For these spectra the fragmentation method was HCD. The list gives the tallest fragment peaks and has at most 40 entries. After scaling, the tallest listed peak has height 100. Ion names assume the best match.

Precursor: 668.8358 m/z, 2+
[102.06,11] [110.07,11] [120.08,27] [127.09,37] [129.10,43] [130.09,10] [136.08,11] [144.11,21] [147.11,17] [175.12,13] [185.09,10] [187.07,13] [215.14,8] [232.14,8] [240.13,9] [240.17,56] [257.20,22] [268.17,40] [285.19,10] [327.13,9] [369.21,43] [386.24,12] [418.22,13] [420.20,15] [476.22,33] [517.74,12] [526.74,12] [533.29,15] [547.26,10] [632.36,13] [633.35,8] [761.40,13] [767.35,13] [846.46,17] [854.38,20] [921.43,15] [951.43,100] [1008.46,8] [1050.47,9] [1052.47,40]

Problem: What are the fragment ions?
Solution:
y1 +R	175.12
y2 +G	232.14
y3 +W	418.22
y4 +E	547.26
y6 +GY	767.35
y7 +S	854.38
y8 +P	951.43
y8++	476.22
y9 +T	1052.47
y9++	526.74
b2 +(carb)-KL	285.19
b3 +T	386.24
y9-H2O++	517.74
b2-NH3	268.17
b3-NH3	369.21
a1	144.11
a2	257.20
PS internal	185.09
LT internal	215.14
E immonium	102.06
Y immonium	136.08

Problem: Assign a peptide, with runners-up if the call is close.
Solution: (carb)-KLTPSGYEWGR, almost certain, 99%

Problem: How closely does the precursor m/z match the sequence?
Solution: The calculated m/z is 668.8359, so the error is -0.1 ppm.

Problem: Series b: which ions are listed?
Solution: b2 and b3.

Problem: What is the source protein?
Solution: Pre-mRNA-processing-splicing factor 8 (PRPF8, Q6P2Q9), residues 2229 to 2239.